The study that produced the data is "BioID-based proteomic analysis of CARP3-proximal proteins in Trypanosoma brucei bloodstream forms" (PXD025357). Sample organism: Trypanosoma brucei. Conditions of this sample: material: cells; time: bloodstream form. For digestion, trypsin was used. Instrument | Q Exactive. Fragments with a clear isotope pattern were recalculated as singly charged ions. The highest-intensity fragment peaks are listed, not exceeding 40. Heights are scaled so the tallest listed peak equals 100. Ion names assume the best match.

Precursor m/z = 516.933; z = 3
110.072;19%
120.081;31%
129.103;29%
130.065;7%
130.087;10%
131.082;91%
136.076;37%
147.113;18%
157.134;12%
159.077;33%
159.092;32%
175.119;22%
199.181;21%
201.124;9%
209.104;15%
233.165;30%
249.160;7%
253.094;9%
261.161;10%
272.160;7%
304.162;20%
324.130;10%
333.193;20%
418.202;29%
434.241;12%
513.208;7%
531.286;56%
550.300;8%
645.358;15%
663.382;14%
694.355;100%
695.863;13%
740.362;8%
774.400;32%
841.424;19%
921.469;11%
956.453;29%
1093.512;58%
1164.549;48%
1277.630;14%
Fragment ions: {"694.355": "y5", "131.082": "a2", "1093.512": "y8", "1164.549": "y9", "136.076": "imm. Y", "159.077": "b2", "159.092": "imm. W", "120.081": "imm. F", "956.453": "y7", "129.103": "y1-H2O", "333.193": "y2", "841.424": "y6", "110.072": "imm. H", "147.113": "y1", "209.104": "int. AH", "1277.630": "y10", "695.863": "y11 2+", "434.241": "y3", "130.087": "y1-NH3", "324.130": "int. AHD", "253.094": "int. HD", "272.160": "b3"}
ID: SALIAHDFPYTWK
Certainty: firm
Alternative assignments: none
Modified residues: none
Chemical formula: C75H105N17O19
Calculated monoisotopic mass: 1547.7773 Da
Intensity explained: 67%
Bond coverage: 10 of 12
Observed mass: 1547.777 Da